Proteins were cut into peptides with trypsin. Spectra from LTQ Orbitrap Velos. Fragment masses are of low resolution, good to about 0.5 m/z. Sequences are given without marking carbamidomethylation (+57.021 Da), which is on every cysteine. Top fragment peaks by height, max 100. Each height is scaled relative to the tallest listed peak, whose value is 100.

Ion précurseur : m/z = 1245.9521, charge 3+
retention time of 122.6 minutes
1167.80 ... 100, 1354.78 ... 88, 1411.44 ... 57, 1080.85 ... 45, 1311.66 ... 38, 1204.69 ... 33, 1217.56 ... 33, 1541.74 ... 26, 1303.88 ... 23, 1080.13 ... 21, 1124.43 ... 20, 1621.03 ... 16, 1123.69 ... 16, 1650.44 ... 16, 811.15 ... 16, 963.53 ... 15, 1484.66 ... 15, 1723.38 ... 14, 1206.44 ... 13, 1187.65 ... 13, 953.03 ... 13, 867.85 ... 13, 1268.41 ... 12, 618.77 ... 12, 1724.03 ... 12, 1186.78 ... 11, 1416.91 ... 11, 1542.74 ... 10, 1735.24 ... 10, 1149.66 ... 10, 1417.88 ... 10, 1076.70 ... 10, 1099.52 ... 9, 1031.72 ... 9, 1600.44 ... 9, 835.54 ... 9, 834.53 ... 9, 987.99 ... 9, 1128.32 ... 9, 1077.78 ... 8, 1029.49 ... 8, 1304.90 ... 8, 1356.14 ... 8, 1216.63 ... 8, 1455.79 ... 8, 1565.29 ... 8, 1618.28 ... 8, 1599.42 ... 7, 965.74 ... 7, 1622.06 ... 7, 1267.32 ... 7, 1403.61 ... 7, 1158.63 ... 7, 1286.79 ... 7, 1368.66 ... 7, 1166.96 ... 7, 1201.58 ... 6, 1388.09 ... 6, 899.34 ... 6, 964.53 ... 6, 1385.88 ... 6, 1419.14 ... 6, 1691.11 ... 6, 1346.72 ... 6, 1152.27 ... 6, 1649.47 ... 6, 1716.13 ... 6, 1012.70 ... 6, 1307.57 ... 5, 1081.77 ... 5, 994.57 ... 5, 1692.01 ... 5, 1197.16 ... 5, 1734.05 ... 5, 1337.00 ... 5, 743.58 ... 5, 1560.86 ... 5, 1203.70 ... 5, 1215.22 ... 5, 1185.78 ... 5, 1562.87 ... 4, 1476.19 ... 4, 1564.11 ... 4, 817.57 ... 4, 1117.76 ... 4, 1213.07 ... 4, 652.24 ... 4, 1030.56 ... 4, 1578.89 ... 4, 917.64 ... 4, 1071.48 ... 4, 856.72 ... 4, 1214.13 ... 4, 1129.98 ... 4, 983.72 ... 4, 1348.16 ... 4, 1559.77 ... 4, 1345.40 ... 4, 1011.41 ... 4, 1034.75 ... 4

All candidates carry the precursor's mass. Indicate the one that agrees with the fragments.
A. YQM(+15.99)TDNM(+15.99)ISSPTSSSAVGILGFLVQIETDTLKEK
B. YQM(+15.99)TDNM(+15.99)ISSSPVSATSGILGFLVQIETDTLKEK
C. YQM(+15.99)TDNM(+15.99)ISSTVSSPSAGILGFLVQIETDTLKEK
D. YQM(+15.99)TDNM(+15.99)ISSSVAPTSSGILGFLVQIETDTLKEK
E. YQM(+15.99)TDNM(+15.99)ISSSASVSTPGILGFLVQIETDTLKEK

C, YQM(+15.99)TDNM(+15.99)ISSTVSSPSAGILGFLVQIETDTLKEK. Count of matched b and y ions: 23 for A, 21 for B, 27 for C, 20 for D and 21 for E.

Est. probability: 99%
Labelled peaks:
y7 834.53
y8 963.53
y9 1076.70
y10 1204.69
y11 1303.88
y12 1416.91
y14 1621.03
y14^2+ 811.15
y15 1734.05
y15^2+ 867.85
y17^2+ 953.03
y18^2+ 987.99
y19^2+ 1031.72
y20^2+ 1080.13
y21^2+ 1123.69
y28^2+ 1484.66
y29^2+ 1541.74
y31^2+ 1649.47
b8 1029.49
b10 1203.70
b12 1403.61
y7-17 817.57
y10-18 1186.78
y10-17 1187.65
y15-18 1716.13
b9-17 1099.52
y8 isotope 964.53
b8 isotope 1030.56
y9 isotope 1077.78
y11 isotope 1304.90
y12 isotope 1417.88
y14 isotope 1622.06